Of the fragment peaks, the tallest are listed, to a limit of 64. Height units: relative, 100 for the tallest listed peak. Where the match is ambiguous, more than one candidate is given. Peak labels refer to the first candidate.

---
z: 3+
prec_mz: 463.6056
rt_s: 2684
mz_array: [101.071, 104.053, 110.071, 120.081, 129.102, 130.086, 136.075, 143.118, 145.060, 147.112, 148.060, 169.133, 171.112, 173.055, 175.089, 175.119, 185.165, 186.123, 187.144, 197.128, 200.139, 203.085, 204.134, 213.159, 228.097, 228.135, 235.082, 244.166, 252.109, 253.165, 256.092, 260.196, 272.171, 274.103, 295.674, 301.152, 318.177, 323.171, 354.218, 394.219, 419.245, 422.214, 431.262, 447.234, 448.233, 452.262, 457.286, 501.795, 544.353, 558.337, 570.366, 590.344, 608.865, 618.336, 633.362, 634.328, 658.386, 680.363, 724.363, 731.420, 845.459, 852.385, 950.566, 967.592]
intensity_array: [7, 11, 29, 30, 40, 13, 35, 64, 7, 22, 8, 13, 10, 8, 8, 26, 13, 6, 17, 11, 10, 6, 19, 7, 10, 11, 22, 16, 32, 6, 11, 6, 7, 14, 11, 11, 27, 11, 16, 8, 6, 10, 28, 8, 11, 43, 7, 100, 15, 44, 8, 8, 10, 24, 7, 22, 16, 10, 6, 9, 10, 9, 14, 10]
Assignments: 147.112: y1 +K; 204.134: y2 +G; 318.177: y3 +N; 431.262: y4 +L; 658.386: y6 +NL; 967.592: y9 +PVL; 171.112: b2 +GI; 422.214: b4 +NH; 618.336: b6 +PV; 731.420: b7 +L; 845.459: b8 +N; 129.102: y1-H2O; 130.086: y1-NH3; 186.123: y2-H2O; 301.152: y3-NH3; 950.566: y9-NH3; 143.118: a2; 394.219: a4; 590.344: a6; 448.233: internal NHPV; 110.071: H immonium
Peptide candidates: {"GINHPVLNLLNGK": "almost certain"}
Modifications: none
Formula: C62H105N19O17
Error: +1.0 ppm
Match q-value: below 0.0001
Observed mass: 1387.795 Da

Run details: The analysed material came from Maribacter sp. MAR_2009_72. Experimental condition: strain: MAR_2009_72 (DSM 29384); material: cells; medium: HaHa_100V with 0.3 g/L casamino acids; treatment: galactose; dose: 2 g/L; time: harvest at OD600 0.25. The peptides come from proteins digested with trypsin. Peptides were fragmented with HCD and the spectra were recorded on Q Exactive HF.